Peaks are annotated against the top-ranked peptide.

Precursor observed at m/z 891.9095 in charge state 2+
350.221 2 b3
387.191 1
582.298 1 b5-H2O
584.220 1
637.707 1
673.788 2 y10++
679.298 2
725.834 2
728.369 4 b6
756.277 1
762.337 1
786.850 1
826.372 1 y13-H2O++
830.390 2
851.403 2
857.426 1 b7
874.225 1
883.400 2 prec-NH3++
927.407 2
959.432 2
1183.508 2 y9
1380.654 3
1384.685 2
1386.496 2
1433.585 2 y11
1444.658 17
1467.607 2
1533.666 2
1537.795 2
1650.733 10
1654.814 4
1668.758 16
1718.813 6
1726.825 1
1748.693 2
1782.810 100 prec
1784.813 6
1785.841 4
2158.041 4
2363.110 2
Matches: {"IHVSYQETQQM(+15.99)QM(+15.99)K": "90%"}
Modifications: oxidation on M11 and oxidation on M13
Calculated mass: 1781.8077 Da
Intensity explained: 53%
Backbone bonds with an ion: 5 of 13
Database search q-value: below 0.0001
Precursor neutral mass: 1781.804 Da

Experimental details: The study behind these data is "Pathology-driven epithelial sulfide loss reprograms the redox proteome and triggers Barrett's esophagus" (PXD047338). The sample derives from Homo sapiens. Sample conditions: material: esophageal biopsy. The digest was prepared with trypsin. Acquisition instrument: timsTOF Pro 2.